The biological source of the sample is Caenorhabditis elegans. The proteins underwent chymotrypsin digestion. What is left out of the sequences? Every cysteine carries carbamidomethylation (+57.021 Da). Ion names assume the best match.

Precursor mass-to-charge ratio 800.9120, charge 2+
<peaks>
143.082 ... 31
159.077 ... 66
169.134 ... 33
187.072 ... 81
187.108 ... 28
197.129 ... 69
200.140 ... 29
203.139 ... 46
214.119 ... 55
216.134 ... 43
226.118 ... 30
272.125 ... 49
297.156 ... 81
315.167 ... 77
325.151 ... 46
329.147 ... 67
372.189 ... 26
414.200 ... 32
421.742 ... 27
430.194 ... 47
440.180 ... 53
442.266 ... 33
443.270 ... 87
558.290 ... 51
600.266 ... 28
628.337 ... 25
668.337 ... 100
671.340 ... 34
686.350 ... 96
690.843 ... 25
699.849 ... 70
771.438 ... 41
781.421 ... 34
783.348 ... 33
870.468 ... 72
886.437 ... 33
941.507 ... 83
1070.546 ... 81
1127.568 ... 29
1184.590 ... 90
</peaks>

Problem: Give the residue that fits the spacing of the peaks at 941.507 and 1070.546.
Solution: The match is glutamate (E): gap 129.039, residue mass 129.043.

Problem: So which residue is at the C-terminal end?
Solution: L/I, leucine or isoleucine.

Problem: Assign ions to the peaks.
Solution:
- 203.139: y2 +AL
- 200.140: b2 +KA
- 315.167: b3 +D
- 430.194: b4 +D
- 558.290: b5 +K
- 686.350: b6 +Q
- 870.468: b8 +IA
- 941.507: b9 +A
- 1070.546: b10 +E
- 1127.568: b11 +G
- 1184.590: b12 +G
- 699.849: b14++ +VD
- 297.156: b3-H2O
- 668.337: b6-H2O
- 781.421: b7-H2O
- 690.843: b14-H2O++
- 143.082: int(AA)
- 159.077: int(AD-CO)
- 187.072: int(AD)
- 214.119: int(GGV)
- 272.125: int(AAE)
- 329.147: int(AAEG)
- 372.189: int(DKQ)

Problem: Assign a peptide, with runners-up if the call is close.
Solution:
1. KADDKQIAAEGGVDAL, probability 0.99

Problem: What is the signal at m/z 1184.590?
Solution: That peak, m/z 1184.590, is b12: the first 12 residues (KADDKQIAAEGG), charge 1+.

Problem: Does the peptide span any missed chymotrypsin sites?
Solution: Missed sites: 0.

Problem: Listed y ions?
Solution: y2.